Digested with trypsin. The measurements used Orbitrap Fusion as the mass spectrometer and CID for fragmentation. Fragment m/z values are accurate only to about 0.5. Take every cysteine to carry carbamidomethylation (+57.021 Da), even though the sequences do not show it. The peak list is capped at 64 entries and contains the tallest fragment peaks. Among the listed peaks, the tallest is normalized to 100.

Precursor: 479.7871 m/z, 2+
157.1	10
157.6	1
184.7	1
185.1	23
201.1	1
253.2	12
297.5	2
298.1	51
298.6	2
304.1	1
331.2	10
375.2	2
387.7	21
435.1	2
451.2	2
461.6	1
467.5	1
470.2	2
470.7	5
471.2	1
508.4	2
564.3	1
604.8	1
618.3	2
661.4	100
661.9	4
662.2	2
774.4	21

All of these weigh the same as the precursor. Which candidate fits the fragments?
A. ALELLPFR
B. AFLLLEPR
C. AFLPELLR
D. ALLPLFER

D, that is, ALLPLFER. Matches (b and y ions) = 3 for A, 0 for B, 0 for C and 10 for D.

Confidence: 99%
What each peak is:
- a2 or y1-H2O, 157.1
- b2, 185.1
- b3, 298.1
- y2, 304.1
- y5 2+, 331.2
- y6 2+, 387.7
- y3, 451.2
- p-H2O 2+, 470.7
- y5, 661.4
- y6, 774.4